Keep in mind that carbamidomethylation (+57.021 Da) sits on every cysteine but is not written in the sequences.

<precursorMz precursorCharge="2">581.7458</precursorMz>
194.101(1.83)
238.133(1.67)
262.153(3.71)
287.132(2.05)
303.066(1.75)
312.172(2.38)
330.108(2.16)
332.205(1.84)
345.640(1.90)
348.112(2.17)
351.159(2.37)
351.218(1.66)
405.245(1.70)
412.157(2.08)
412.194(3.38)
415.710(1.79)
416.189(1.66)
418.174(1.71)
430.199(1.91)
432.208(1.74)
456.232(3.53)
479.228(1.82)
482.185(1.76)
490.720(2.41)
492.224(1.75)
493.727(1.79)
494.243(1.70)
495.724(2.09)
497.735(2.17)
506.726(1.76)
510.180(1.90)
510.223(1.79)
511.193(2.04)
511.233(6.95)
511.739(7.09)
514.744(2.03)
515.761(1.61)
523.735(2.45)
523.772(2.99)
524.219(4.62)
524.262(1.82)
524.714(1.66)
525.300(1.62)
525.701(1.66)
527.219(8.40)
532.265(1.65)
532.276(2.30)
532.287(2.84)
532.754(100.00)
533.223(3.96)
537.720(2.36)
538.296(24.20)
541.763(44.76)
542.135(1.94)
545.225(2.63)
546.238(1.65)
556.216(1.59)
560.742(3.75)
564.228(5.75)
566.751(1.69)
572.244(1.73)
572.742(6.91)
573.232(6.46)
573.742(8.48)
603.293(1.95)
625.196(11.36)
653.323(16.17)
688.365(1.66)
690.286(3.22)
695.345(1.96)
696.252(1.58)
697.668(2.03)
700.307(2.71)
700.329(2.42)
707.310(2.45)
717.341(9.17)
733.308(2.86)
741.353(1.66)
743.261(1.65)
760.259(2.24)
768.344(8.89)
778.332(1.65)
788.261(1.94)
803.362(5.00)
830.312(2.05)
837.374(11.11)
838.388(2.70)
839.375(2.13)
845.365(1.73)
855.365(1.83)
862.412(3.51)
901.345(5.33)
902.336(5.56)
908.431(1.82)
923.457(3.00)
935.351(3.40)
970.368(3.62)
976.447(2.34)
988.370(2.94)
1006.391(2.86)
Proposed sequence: ARS[+79.9663]DDYLSR
Probability: 0.99
Mods: phosphorylation on S3
Elemental formula: C44H72N15O20P
Theoretical neutral mass: 1161.4816 Da
Error: -3.9 ppm
Bonds covered: 8 of 8
Protein match: Rho GTPase-activating protein 23 (ARHGAP23, Q9P227)
Organism: Homo sapiens
Measured neutral mass: 1161.477 Da
Order taken from the database: none
Marked peaks:
262.153	y2
345.640	b6-H3PO4++
412.194	b4-H3PO4
510.180	b4
527.219	b5-H3PO4
532.754	p-H3PO4++
537.720	y8-NH3++
538.296	y4
546.238	y8++
572.742	p-H2O++
573.232	p-NH3++
625.196	b5
653.323	y5
690.286	b6-H3PO4
768.344	y6
788.261	b6
803.362	b7-H3PO4
837.374	y7-H3PO4
901.345	b7
935.351	y7
970.368	b8-H2O
988.370	b8

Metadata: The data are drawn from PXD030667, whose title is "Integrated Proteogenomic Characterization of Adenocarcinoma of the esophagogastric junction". Organism(s): Homo sapiens. enzyme=trypsin. The mass spectrometer used for acquisition was autoflex.